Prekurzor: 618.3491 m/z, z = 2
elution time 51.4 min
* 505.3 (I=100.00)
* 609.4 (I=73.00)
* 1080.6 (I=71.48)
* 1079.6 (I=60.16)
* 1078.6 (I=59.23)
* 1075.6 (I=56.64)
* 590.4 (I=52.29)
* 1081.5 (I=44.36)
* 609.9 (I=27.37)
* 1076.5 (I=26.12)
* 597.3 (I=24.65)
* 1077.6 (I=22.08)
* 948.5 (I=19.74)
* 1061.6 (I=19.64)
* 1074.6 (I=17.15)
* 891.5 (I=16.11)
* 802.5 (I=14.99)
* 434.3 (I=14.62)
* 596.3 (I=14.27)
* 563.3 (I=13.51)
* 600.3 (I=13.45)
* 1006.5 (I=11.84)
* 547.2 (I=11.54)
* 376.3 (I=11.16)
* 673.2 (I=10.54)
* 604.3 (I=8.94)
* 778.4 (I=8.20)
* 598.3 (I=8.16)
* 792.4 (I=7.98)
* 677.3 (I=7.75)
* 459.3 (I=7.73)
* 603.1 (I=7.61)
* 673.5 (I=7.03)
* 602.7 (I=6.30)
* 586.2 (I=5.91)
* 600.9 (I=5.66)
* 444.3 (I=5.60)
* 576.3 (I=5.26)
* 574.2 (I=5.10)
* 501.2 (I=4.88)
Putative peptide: [TMTpro]-EENTLGLR
How sure: 0.99
Calculated monoisotopic mass: 1234.6842 Da | Error: -0.5 ppm | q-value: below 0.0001 | Observed mass: 1234.684 Da
Marked peaks:
434.3 → b(1)
563.3 → b(2)
609.4 → precursor-H2O 2+
673.5 → y(6)
677.3 → b(3)
778.4 → b(4)
802.5 → y(7)
891.5 → b(5)
948.5 → b(6)
1061.6 → b(7)

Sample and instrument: Sample origin: Streptomyces formicae. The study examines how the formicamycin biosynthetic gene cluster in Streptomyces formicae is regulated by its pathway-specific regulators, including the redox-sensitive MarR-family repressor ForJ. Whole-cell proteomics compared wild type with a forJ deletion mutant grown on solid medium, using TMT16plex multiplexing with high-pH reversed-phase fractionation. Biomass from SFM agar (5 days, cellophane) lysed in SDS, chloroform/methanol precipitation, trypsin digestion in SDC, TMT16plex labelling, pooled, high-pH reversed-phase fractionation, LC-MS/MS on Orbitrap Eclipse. Digestion enzyme: trypsin. Spectra were recorded on Orbitrap Eclipse using CID fragmentation. MS2 resolution: low (0.5 m/z tolerance).